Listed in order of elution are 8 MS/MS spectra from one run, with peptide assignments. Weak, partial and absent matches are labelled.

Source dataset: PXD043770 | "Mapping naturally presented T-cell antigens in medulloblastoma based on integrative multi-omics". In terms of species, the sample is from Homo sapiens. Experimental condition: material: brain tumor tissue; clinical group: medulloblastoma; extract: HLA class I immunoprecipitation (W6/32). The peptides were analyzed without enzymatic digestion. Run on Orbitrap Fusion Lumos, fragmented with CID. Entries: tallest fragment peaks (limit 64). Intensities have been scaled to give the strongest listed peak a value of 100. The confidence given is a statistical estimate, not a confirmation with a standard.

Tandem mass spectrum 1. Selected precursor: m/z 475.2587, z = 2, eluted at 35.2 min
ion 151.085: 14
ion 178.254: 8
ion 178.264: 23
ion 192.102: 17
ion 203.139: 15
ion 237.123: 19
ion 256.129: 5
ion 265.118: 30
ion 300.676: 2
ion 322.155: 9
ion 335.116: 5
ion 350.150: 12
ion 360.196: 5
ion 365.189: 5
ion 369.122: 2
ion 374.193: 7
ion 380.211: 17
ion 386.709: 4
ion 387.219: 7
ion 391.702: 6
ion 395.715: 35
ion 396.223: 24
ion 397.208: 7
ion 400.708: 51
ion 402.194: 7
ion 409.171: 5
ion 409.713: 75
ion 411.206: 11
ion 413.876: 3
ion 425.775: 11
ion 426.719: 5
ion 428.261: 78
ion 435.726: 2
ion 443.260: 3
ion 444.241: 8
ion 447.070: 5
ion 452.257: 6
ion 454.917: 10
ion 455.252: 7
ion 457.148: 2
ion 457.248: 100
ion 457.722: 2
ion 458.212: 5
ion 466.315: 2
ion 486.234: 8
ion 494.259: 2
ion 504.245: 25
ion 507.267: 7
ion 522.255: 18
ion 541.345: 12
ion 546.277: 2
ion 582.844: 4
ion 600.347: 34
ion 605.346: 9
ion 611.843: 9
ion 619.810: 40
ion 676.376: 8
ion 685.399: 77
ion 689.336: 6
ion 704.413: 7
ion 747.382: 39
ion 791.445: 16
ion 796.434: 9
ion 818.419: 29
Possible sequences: no reliable match

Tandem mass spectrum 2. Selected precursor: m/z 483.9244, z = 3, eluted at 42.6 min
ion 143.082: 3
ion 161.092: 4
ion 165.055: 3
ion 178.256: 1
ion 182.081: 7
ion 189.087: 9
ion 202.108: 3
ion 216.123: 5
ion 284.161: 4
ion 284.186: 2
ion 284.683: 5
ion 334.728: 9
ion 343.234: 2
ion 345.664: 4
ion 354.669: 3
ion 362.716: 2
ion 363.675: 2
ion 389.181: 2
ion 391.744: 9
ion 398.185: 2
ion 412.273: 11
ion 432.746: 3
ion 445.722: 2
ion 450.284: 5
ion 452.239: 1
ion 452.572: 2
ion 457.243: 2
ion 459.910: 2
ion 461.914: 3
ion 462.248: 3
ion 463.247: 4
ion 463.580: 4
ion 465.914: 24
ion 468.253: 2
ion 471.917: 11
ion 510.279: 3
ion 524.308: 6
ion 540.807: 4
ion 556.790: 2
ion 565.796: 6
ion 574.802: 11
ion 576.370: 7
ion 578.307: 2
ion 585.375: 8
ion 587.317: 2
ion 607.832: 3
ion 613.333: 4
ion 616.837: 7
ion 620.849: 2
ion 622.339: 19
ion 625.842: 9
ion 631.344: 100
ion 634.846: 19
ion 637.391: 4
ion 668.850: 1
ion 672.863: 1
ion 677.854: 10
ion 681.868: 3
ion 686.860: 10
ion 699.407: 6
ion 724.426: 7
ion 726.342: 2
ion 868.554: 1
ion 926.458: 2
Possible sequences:
#1 STLEHGTSLKTLY (0.99)
Fragment assignments:
  161.092 a2
  182.081 y1
  189.087 b2
  284.161 b3-H2O
  343.234 internal-LKT
  354.669 b7-H2O²⁺
  362.716 y6²⁺
  363.675 b7²⁺
  398.185 b8-H2O²⁺
  432.746 y8-H2O²⁺
  510.279 y9²⁺
  524.308 y4
  565.796 y10-H2O²⁺
  574.802 y10²⁺
  578.307 b11²⁺
  622.339 y11-H2O²⁺
  625.842 b12-H2O²⁺
  631.344 y11²⁺
  634.846 b12²⁺
  637.391 y5
  672.863 y12-H2O²⁺
  681.868 y12²⁺
  724.426 y6
  726.342 b7
  926.458 b9

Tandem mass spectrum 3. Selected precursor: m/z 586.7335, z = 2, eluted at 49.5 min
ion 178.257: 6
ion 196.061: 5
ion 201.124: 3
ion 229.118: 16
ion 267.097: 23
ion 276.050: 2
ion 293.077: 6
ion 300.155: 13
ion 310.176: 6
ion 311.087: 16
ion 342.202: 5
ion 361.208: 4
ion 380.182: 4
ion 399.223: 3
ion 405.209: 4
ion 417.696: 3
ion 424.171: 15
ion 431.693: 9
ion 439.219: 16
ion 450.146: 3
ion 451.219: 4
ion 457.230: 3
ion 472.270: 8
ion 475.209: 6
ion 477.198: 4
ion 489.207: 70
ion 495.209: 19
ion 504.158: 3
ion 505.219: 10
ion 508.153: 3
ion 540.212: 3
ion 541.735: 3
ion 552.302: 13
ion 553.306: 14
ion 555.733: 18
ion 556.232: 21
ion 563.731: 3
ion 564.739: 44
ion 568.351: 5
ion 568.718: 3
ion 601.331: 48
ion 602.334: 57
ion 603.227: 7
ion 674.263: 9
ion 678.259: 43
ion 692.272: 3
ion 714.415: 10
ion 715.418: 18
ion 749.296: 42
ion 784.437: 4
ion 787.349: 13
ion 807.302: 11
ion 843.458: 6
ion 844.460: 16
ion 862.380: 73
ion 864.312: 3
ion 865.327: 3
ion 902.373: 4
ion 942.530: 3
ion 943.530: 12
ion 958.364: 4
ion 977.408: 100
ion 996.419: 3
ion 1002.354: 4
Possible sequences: unidentified
Some peaks fit a peptide that may have been co-isolated: EVVELPVTER (2+, m/z 585.82): b2 229.118, y3 405.209, b4 457.230, y5 601.331, y6 714.415, y7 843.458, y8 942.530

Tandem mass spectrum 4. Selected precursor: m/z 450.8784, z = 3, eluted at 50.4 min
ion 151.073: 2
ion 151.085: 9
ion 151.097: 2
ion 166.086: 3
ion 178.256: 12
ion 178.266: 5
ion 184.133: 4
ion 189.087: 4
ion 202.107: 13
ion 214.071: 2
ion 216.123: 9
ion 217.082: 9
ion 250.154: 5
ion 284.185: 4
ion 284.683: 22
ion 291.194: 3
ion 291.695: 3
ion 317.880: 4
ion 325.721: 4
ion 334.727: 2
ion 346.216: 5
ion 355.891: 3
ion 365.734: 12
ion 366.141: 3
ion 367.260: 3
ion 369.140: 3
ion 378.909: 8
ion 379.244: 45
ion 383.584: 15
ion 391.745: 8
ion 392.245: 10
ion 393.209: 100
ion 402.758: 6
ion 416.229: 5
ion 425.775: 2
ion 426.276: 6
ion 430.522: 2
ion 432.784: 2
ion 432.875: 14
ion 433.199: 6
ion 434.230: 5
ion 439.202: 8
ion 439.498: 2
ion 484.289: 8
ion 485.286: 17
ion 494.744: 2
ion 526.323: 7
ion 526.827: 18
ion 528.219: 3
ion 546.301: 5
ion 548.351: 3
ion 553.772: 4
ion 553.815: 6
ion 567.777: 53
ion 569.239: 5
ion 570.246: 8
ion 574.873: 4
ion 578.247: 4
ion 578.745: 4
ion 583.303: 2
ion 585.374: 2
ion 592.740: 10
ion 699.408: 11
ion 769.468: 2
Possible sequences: none found

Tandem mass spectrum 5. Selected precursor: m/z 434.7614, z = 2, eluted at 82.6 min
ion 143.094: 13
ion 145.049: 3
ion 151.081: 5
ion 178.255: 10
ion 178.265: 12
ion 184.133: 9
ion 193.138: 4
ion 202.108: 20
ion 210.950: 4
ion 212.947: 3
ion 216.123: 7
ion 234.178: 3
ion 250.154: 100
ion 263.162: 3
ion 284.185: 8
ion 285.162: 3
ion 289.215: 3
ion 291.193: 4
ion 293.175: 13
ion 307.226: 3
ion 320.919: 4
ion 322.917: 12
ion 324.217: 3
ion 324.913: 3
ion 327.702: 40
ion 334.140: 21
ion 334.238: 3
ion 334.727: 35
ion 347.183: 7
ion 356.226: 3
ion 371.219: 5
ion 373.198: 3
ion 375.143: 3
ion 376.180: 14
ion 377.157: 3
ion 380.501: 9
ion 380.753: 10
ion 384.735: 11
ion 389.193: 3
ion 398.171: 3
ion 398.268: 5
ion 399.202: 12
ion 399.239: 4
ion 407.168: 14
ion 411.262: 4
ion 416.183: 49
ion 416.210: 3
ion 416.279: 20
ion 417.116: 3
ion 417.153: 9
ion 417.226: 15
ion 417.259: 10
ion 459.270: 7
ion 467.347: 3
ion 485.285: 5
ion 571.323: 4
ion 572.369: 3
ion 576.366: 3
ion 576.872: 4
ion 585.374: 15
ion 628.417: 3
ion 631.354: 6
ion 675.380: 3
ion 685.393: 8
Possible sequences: unknown

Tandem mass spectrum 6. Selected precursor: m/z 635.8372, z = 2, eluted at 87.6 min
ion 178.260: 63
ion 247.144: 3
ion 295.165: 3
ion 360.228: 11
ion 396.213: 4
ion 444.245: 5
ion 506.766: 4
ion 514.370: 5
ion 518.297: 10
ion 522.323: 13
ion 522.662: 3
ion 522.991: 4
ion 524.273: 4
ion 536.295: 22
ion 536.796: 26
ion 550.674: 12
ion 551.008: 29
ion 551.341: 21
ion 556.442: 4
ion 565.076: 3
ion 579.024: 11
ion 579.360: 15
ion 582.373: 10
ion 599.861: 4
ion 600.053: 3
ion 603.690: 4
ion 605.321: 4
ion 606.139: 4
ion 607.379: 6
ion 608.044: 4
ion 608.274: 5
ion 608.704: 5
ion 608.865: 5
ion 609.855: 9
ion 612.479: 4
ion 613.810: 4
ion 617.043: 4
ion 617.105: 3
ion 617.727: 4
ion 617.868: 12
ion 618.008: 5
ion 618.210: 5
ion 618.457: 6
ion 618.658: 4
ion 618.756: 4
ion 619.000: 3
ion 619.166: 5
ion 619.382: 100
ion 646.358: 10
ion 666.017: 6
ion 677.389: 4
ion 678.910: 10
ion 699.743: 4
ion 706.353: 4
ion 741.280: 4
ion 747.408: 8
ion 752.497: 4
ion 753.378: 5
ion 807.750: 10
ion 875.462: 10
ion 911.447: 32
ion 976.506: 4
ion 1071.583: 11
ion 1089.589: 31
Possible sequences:
#1 VFIGTGATGATLY (0.98)
Fragment assignments:
  247.144 b2
  295.165 y2
  360.228 b3
  396.213 y3
  518.297 b5
  524.273 y5
  646.358 b7
  747.408 b8
  753.378 y8
  875.462 b10
  911.447 y10
  976.506 b11
  1071.583 b12-H2O
  1089.589 b12

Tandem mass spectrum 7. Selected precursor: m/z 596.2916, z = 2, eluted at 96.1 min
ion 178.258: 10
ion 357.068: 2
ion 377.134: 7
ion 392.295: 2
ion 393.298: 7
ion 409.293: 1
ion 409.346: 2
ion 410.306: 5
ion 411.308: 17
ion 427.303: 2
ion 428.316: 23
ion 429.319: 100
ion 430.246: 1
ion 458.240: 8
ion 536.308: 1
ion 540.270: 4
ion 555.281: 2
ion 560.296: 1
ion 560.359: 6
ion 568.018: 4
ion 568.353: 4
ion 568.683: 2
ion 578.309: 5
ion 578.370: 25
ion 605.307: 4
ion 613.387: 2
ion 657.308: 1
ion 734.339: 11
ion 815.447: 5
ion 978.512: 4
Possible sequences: unknown

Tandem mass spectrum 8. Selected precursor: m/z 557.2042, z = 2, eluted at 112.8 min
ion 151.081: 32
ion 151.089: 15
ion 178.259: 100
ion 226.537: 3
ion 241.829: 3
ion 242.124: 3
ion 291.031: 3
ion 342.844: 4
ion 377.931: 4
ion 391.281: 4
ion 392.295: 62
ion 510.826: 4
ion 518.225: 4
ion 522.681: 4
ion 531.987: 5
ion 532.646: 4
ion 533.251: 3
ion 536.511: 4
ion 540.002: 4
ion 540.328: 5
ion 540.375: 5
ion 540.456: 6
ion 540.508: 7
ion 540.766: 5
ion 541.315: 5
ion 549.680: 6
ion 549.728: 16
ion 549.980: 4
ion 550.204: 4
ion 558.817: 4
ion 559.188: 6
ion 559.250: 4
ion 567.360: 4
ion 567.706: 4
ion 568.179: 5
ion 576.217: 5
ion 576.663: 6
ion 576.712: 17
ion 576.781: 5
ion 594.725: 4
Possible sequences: no peptide assigned